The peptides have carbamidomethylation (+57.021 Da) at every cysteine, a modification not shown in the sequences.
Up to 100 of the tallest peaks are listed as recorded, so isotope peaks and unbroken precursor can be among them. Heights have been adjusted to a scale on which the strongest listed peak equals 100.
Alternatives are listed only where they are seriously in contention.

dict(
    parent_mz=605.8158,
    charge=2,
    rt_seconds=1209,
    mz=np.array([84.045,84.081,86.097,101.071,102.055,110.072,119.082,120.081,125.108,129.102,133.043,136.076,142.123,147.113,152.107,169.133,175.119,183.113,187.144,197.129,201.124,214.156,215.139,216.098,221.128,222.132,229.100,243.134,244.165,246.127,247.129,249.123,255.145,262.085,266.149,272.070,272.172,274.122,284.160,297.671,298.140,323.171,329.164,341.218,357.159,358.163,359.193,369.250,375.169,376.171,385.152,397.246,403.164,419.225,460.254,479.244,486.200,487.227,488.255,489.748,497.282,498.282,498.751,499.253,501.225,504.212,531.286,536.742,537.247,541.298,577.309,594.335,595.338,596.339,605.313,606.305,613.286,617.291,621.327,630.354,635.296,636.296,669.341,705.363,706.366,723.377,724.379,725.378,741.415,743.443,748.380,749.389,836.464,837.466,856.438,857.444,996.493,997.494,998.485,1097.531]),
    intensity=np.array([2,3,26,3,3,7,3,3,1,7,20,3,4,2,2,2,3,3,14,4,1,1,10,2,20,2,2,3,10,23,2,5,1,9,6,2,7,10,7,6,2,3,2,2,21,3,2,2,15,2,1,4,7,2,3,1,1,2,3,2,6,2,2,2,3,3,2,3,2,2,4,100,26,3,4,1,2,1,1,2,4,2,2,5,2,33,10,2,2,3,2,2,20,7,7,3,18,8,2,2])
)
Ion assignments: 84.045 (imm(E-H2O)); 86.097 (imm(L/I)); 101.071 (imm(Q)); 102.055 (imm(E)); 133.043 (imm(C(cam))); 175.119 (y1); 187.144 (a2); 197.129 (b2-H2O); 215.139 (b2); 243.134 (internal IE); 246.127 (internal CI-CO); 247.129 (internal CI-CO M+1); 255.145 (y2-NH3); 262.085 (internal TC); 272.172 (y2); 274.122 (internal CI); 297.671 (y5++); 323.171 (internal PPQ); 357.159 (b3-H2O); 358.163 (b3-H2O M+1); 375.169 (b3); 376.171 (b3 M+1); 385.152 (internal CIE-H2O); 403.164 (internal CIE); 488.255 (b4); 489.748 (y8-H2O++); 497.282 (y4); 498.282 (y4 M+1); 498.751 (y8++); 499.253 (y8++ M+1); 504.212 (internal TCIE); 577.309 (y5-NH3); 594.335 (y5); 595.338 (y5 M+1); 596.339 (y5 M+2); 617.291 (b5); 705.363 (y6-H2O); 706.366 (y6-H2O M+1); 723.377 (y6); 724.379 (y6 M+1); 725.378 (y6 M+2); 836.464 (y7); 837.466 (y7 M+1); 996.493 (y8); 997.494 (y8 M+1); 1097.531 (y9)
Best candidate: LTCIEPPQPR
Chance of being right: 99%
Also possible: none in contention
Modified residues: only the fixed ones; Molecular formula: C52H87N15O16S; Calculated monoisotopic mass: 1209.6176 Da; Precursor error: -0.5 ppm; Intensity explained: 73%; Bonds covered: 8 of 9; Order taken from the database: P7-Q8

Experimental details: Source organism: Homo sapiens. Conditions of this sample: run type: fraction series; strain: Hep3B; material: cells; health: hepatocellular carcinoma; method: Q Exactive, data-dependent LC-MS/MS; fraction: fraction 3. Peptide fragmentation: HCD.